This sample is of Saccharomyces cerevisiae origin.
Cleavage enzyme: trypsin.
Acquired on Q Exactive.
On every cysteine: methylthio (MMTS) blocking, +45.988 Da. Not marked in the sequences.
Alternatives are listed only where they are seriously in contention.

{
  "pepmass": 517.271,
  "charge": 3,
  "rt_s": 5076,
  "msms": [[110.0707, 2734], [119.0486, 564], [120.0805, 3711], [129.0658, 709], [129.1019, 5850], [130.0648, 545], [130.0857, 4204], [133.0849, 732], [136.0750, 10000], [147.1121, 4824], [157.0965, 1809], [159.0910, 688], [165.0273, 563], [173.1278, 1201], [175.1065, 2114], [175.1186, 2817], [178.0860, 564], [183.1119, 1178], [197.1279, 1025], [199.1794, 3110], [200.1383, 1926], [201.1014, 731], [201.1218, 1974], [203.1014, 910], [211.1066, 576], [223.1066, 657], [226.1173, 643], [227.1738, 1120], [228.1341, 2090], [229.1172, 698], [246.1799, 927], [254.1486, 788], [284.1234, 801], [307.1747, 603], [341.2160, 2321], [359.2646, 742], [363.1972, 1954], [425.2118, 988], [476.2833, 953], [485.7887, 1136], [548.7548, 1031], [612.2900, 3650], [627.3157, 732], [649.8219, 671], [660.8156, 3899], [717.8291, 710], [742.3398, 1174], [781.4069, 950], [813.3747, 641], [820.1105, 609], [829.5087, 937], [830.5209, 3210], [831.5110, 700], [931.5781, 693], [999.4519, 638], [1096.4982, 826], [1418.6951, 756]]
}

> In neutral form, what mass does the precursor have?
The expression (m/z − 1.00728) × 3 evaluates to 1548.791 Da.

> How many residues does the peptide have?
A total of 14 residues.

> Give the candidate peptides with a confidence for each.
ILNIPGEAN(deam)SLHDR
ID confidence: 98%

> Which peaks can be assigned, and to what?
110.07 -> H immonium, 175.12 -> y1, 199.18 -> a2, 227.17 -> b2, 341.22 -> b3, 548.75 -> y10++, 627.32 -> y5, 742.34 -> y6, 813.37 -> y7, 999.45 -> y9, 1096.50 -> y10, 1418.70 -> y13-H2O

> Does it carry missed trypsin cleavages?
It has none.